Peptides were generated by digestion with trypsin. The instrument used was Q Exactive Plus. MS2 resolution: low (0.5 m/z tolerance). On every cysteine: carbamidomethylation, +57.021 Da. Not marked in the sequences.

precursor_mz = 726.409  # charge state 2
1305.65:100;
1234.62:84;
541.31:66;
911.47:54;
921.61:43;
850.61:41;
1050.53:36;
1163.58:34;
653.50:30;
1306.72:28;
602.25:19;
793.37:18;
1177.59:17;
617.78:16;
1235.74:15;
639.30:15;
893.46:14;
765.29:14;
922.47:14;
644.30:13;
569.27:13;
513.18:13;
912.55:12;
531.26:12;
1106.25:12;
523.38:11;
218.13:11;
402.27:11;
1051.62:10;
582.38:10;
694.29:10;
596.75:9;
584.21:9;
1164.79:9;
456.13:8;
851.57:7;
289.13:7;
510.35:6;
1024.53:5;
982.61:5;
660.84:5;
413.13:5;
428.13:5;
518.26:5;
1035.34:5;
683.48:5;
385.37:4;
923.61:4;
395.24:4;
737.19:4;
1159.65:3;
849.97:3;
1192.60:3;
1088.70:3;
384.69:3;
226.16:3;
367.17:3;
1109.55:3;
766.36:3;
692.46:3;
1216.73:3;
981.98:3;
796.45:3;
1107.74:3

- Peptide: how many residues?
  Peptide length = 14 residues.

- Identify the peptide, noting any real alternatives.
  KPDSLPVLAELAAQ
Assignment confidence: 99%

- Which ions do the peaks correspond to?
  y2 218.13, b2 226.16, y3 289.13, y4 402.27, b4 428.13, y5-H2O or a5 513.18, b5-H2O 523.38, y5 531.26, b5 541.31, b11²⁺ 582.38, y6-H2O 584.21, y6 602.25, b12²⁺ 617.78, y8-H2O 796.45, b8 850.61, b8 M+1 851.57, y9-H2O or a9 893.46, y9 911.47, y9 M+1 912.55, b9 921.61, b9 M+1 922.47, y10 1024.53, b10 1050.53, b10 M+1 1051.62, b11 1163.58, b12-H2O 1216.73, b12 1234.62, b12 M+1 1235.74, b13 1305.65, b13 M+1 1306.72

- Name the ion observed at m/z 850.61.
  The peak at m/z 850.61 belongs to b8, i.e. the first 8 residues (KPDSLPVL), charge 1+.

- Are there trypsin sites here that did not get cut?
  The peptide contains none.

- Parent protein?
  Repressor Rok (rok, O34857), residues 58 to 71.